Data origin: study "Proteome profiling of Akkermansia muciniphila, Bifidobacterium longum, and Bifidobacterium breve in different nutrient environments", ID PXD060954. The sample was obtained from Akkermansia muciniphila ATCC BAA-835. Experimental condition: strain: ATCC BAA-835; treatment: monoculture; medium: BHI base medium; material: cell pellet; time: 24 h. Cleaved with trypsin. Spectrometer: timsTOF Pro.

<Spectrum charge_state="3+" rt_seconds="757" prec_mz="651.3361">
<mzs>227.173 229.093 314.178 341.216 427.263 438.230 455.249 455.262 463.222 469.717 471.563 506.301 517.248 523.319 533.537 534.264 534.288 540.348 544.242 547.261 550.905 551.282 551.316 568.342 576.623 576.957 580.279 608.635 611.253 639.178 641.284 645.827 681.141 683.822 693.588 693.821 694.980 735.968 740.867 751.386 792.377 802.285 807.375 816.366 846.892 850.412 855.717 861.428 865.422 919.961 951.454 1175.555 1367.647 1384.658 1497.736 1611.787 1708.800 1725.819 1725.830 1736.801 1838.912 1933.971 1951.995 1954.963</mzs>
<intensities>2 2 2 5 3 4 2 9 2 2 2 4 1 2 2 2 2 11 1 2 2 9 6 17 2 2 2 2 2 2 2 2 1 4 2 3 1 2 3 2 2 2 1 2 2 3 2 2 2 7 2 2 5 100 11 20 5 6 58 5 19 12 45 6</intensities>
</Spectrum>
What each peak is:
551.28	y5
850.41	y8 +NNA
951.45	y9 +T
580.28	y11²⁺ +AH
1384.66	y13 +PQ
1497.74	y14 +I
1611.79	y15 +N
1725.83	y16 +N
1838.91	y17 +L
919.96	y17²⁺
227.17	b2 +LL
341.22	b3 +N
455.26	b4 +N
568.34	b5 +I
1367.65	y13-NH3
683.82	y13-H2O²⁺
740.87	y14-NH3²⁺
1708.80	y16-NH3
438.23	b4-NH3
551.32	b5-NH3
427.26	a4
540.35	a5
1952.00	precursor
229.09	int(NN)
Candidate peptides:
- LLNNIPQAHTNNAPYSGK	99%
Molecular formula: C85H134N26O27; Calculated mass: 1950.9912 Da; Bonds covered: 9 of 17; Protein match: Sialate O-acetylesterase domain-containing protein (Amuc_0454, B2UNI0); Position in protein: 140-157